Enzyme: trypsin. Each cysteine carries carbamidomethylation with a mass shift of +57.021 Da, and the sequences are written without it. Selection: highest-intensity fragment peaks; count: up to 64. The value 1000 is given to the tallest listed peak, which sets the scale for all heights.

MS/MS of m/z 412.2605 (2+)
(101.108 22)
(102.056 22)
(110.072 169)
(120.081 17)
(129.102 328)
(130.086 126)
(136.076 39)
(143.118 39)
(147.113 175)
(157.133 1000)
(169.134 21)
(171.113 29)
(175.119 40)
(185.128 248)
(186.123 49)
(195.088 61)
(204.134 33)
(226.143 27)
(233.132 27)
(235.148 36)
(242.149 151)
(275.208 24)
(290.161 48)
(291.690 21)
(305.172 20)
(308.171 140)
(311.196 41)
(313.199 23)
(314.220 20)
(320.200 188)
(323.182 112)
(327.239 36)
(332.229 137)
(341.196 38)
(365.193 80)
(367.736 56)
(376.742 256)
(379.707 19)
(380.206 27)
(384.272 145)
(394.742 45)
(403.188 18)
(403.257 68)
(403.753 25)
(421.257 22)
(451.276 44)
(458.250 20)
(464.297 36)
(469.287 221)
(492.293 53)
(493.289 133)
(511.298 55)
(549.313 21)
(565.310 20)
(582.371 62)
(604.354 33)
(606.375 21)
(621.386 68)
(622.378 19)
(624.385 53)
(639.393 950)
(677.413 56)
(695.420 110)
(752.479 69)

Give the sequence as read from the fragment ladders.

A neutral mass of 822.506 Da follows from the precursor at m/z 412.2605 with charge 2+.

y fragments, read from the C-terminus, starting with one water and one proton (19.018):
y1 147.113: +128.095 = K
y2 275.208: +128.095 = K
y3 332.229: +57.021 = G
y4 469.287: +137.058 = H
y5 582.371: +113.084 = L/I
y6 639.393: +57.022 = G
y7 752.479: +113.086 = L/I
Final y -> MH+: 71.03 = A

b series (read from the N-terminus; start 1.007, a proton):
b2 185.128: +184.121 = a gap that could be A + L/I
b3 242.149: +57.021 = G
b5 492.293: +250.144 = a gap that could be H + L/I
b6 549.313: +57.020 = G
b7 677.413: +128.100 = K
Final b -> MH+ less water: 128.09 = K

Record: peptide ALGLHGKK, matched; mass 822.508 Da, calculated. Note that the steps do not separate L from I.

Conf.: very strong
Assignments:
- 101.108: Imm-K
- 110.072: Imm-H
- 129.102: y1-H2O
- 130.086: y1-NH3
- 143.118: internal-LG-CO
- 147.113: y1
- 157.133: a2
- 171.113: internal-LG
- 185.128: b2
- 186.123: internal-GK
- 195.088: internal-HG
- 235.148: y4++
- 242.149: b3
- 275.208: y2
- 291.690: y5++
- 308.171: internal-GLH
- 314.220: y3-H2O
- 320.200: y6++
- 323.182: internal-HGK
- 332.229: y3
- 365.193: internal-GLHG
- 376.742: y7++
- 403.257: p-H2O++
- 421.257: internal-LGLH
- 451.276: y4-H2O
- 464.297: a5
- 469.287: y4
- 492.293: b5
- 549.313: b6
- 582.371: y5
- 639.393: y6
- 677.413: b7
- 752.479: y7